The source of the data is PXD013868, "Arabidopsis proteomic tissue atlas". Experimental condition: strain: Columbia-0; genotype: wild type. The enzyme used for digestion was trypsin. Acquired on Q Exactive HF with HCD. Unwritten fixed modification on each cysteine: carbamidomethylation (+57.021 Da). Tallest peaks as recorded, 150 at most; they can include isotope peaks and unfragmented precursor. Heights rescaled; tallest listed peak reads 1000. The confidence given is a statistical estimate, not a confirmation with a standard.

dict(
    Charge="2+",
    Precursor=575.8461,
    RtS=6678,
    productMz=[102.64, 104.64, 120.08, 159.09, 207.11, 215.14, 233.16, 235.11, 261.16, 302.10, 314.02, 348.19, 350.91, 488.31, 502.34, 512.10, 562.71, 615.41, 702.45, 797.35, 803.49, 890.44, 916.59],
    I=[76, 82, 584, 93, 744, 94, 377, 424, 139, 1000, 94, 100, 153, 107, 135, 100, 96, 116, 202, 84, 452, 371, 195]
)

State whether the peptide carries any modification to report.
None to report.

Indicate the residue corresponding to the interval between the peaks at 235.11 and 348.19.
The separation is 113.08, consistent with leucine or isoleucine (L/I) at residue mass 113.08.

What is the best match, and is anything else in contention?
SFITSLITLR, 99%

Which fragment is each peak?
502.34 y4 | 615.41 y5 | 702.45 y6 | 803.49 y7 | 916.59 y8 | 235.11 b2 | 348.19 b3 | 207.11 a2 | 215.14 int. IT | 233.16 int. FI-CO | 261.16 int. FI | 120.08 F immonium